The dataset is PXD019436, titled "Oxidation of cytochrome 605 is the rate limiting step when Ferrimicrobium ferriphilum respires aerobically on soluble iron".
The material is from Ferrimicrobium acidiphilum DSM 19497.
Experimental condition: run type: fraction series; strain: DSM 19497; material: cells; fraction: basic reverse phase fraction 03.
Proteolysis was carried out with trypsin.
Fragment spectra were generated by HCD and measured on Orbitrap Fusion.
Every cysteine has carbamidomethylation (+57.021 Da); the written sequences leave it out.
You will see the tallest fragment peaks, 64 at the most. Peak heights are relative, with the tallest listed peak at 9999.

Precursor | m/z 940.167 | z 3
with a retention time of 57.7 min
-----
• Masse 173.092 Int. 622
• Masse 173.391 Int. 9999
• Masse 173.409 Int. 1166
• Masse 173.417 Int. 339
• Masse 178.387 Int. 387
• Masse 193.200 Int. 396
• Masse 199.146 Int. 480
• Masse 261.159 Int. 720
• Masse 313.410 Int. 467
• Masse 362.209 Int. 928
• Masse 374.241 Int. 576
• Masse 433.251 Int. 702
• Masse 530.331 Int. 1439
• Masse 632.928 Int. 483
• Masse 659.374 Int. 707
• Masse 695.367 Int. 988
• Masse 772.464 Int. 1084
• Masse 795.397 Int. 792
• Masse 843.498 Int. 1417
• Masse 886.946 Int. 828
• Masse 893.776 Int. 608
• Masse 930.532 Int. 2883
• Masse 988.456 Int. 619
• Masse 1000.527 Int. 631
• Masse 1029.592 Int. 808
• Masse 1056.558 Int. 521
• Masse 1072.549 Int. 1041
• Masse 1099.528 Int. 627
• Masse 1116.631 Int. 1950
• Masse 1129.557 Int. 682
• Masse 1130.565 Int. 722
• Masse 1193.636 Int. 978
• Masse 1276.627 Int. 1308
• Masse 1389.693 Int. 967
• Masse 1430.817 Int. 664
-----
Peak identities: y2 = 261.159; y3 = 374.241; y5 = 530.331; y6 = 659.374; y7 = 772.464; y8 = 843.498; y9 = 930.532; y10 = 1029.592; y11 = 1116.631; y22++ = 1193.636; b2 = 199.146; b3 = 362.209; b4 = 433.251; b9 = 1000.527; b10 = 1129.557; b11 = 1276.627; b10 13C = 1130.565
Leading candidate: VVYAPNLDQEFLAELSVSALEGVLNK - near certain
PTMs: none | Matched intensity: 46% | Bonds covered: 15 of 25 | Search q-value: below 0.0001 | Protein match: Glucokinase (glkA, A0A0D8FYT2) | Location: 73-98 | Species: Ferrimicrobium acidiphilum